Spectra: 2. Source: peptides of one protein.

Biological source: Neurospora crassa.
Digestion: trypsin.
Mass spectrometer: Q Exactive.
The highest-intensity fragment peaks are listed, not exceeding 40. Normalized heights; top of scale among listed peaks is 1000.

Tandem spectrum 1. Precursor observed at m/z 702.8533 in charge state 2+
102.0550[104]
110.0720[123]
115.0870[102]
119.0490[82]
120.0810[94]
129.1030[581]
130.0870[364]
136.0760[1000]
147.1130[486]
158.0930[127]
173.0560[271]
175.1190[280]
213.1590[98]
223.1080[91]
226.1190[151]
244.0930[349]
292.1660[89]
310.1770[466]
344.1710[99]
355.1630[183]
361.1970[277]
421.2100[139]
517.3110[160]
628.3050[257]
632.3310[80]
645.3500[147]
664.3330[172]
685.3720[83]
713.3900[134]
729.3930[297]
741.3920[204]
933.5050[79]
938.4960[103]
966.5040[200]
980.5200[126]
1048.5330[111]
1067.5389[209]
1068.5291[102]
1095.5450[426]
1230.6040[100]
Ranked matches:
  DGALDRLPQEYK (prob. 90%)
Annotated peaks:
147.1130: y1
310.1770: y2
664.3330: y5
1048.5330: y8
645.3500: y11²⁺
173.0560: b2
244.0930: b3
628.3050: b6
741.3920: b7
966.5040: b9
1095.5450: b10
129.1030: y1-H2O
130.0870: y1-NH3
292.1660: y2-H2O
421.2100: y3-H2O
226.1190: int(PQ)
355.1630: int(PQE)
102.0550: immonium E
136.0760: immonium Y

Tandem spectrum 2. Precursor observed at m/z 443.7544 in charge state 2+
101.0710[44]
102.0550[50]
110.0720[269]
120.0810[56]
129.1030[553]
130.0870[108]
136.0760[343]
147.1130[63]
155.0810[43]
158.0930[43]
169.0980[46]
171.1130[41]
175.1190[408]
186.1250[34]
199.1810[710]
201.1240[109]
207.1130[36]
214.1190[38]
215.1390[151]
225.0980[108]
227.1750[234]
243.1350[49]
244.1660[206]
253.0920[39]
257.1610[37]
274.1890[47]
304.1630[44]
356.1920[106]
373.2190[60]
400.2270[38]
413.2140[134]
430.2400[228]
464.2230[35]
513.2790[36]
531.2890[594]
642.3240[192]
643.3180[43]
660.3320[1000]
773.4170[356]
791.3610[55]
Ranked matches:
  ILETGPTR (prob. 99%)
Annotated peaks:
175.1190: y1
373.2190: y3
430.2400: y4
531.2890: y5
660.3320: y6
773.4170: y7
227.1750: b2
158.0930: y1-NH3
356.1920: y3-NH3
413.2140: y4-NH3
207.1130: y4-NH3²⁺
513.2790: y5-H2O
642.3240: y6-H2O
199.1810: a2
155.0810: int(GP)
215.1390: int(LE-CO)
243.1350: int(LE)
102.0550: immonium E

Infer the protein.
Ser/Thr protein phosphatase (NCU09861, V5IL20).

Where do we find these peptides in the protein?
ILETGPTR (39-46), DGALDRLPQEYK (579-590).

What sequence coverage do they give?
3% of the protein: 20 of 695 residues.